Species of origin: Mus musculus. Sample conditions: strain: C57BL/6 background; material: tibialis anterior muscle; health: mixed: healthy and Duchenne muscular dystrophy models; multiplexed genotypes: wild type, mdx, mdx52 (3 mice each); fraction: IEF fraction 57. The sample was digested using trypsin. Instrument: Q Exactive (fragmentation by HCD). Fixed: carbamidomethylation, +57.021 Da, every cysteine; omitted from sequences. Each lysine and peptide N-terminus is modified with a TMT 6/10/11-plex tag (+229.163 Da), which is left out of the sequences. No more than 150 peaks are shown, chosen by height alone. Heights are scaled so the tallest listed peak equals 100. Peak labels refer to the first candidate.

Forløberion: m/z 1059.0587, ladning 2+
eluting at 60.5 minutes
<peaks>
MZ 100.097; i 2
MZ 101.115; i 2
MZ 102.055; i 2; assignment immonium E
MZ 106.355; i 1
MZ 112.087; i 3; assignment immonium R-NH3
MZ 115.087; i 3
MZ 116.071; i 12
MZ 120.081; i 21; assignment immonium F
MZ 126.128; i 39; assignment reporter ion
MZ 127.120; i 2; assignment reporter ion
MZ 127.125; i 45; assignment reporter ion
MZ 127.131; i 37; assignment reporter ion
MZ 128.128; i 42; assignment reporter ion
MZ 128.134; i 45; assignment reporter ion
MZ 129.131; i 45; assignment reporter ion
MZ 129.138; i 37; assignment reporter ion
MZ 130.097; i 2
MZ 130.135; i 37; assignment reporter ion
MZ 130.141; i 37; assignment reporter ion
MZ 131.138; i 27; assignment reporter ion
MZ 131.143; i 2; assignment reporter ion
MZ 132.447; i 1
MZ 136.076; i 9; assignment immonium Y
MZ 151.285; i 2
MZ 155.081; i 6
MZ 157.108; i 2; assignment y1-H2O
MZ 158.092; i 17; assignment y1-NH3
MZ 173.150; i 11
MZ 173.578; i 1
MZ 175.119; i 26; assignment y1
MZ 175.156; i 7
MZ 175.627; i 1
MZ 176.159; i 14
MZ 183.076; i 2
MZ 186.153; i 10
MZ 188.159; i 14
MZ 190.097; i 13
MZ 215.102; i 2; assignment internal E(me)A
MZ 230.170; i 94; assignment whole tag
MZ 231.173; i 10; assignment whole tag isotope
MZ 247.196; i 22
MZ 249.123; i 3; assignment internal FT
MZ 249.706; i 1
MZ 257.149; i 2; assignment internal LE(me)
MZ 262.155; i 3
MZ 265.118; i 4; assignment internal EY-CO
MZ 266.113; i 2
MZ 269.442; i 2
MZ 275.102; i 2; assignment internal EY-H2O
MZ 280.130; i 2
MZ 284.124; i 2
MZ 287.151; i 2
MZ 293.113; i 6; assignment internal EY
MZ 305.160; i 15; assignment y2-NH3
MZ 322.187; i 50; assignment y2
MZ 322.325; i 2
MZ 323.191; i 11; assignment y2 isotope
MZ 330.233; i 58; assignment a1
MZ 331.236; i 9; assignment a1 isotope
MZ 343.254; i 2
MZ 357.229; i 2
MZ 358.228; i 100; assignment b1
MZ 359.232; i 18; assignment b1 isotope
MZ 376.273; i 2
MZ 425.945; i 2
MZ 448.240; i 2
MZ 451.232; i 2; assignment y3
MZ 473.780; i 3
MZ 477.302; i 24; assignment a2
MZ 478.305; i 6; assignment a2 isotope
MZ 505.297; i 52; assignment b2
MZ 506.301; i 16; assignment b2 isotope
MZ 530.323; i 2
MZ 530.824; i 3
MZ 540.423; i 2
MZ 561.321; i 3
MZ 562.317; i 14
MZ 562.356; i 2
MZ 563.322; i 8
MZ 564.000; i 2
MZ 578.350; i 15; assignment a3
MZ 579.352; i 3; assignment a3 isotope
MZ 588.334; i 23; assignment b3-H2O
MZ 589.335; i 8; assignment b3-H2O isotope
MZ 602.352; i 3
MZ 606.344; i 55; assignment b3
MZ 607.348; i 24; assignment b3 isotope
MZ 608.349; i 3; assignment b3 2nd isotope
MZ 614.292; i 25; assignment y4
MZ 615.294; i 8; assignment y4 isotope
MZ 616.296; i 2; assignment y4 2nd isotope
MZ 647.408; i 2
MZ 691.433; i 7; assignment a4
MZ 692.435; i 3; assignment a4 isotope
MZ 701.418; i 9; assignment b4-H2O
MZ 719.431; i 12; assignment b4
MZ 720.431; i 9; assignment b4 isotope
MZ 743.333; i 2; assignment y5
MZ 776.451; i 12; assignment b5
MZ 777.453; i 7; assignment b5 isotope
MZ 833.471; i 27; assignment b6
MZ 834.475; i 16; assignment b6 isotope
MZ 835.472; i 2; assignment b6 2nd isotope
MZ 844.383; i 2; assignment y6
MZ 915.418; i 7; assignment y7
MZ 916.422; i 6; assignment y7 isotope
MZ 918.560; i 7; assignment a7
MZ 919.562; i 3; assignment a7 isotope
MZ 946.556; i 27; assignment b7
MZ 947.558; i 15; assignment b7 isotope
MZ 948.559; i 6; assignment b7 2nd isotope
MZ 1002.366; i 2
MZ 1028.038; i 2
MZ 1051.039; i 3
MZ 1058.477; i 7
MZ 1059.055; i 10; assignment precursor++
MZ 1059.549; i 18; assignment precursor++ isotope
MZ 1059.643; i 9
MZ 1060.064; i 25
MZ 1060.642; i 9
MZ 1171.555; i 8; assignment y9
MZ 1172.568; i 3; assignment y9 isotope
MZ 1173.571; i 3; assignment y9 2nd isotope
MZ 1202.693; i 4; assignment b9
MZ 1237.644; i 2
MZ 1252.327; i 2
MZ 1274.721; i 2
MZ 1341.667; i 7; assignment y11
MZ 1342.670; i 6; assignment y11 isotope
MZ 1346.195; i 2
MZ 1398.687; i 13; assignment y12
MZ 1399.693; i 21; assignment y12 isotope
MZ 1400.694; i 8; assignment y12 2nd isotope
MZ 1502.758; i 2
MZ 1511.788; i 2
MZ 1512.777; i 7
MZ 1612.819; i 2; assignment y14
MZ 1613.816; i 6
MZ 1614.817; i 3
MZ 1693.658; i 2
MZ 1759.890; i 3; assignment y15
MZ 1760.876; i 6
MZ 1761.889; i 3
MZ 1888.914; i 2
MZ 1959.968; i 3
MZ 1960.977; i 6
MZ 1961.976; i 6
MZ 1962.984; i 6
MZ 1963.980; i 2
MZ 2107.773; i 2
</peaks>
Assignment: QFTIGGLLE(me)ATEYEFR
Match probability: 90%
Modifications: methylation on E9
Formula: C95[13C]4H150N21[15N]O29
Calculated mass: 2116.1044 Da
Mass error: -0.7 ppm
Bonds covered: 14 of 15
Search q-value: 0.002
Source protein: Titin (Ttn, A2ASS6)
Residues: 32278-32293
Organism: Mus musculus
Neutral mass: 2116.103 Da
Order not fixed by the main ion series: L8-E9